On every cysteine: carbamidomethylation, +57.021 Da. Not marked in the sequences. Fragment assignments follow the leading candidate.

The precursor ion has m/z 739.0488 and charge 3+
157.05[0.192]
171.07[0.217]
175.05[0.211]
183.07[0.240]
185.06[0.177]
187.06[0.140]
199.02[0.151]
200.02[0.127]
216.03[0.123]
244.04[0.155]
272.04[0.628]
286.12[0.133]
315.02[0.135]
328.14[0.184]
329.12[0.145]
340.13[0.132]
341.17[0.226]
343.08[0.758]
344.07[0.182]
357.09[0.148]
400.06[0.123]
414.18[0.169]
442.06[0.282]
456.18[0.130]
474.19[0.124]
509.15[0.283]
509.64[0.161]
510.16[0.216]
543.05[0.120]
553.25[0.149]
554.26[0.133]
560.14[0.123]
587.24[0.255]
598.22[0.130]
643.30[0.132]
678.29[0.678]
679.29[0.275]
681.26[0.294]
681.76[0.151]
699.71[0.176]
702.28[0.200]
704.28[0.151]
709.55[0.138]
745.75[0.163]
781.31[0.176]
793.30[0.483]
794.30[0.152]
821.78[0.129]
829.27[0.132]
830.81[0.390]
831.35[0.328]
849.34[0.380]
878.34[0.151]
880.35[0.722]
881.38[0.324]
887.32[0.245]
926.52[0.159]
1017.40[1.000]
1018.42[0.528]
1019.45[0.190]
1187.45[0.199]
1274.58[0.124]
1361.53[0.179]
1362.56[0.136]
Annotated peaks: 1017.40 -> y9, 343.08 -> a4, 880.35 -> y8, 678.29 -> y6, 272.04 -> b3, 1018.42 -> y9 isotope, 793.30 -> y7, 830.81 -> y16(2+), 881.38 -> y8 isotope, 681.26 -> y13(2+), 509.15 -> y9(2+), 442.06 -> b5, 679.29 -> y6 isotope, 887.32 -> y17(2+), 175.05 -> y1, 1187.45 -> y11, 157.05 -> b2, 1361.53 -> y13, 414.18 -> a5, 745.75 -> y14(2+), 244.04 -> a3, 794.30 -> y7 isotope, 878.34 -> y17-H2O(2+), 1362.56 -> y13 isotope, 456.18 -> y4-H2O, 821.78 -> y16-H2O(2+), 474.19 -> y4, 1274.58 -> y12, 543.05 -> b12(2+)
Match: VGDVAIGLESSGIHSN[Deamidated]GFSLVR (probable)
Modified residues: deamidation on N16
Formula: C96H155N27O33
Theoretical neutral mass: 2214.1281 Da
Mass error: -1.6 ppm
Intensity explained: 60%
Cleavages seen: 15 of 21
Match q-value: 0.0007
Source protein: Phosphoribosylformylglycinamidine cyclo-ligase (purM, Q110U7)
Position in protein: 172-193
Order taken from the database: V1-G2, V4-A5, G7-L8, G17-F18, S19-V21

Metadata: Sample species: Trichodesmium erythraeum IMS101. Peptides were generated by digestion with trypsin. The data come from Orbitrap Fusion. MS2 resolution: low (0.5 m/z tolerance).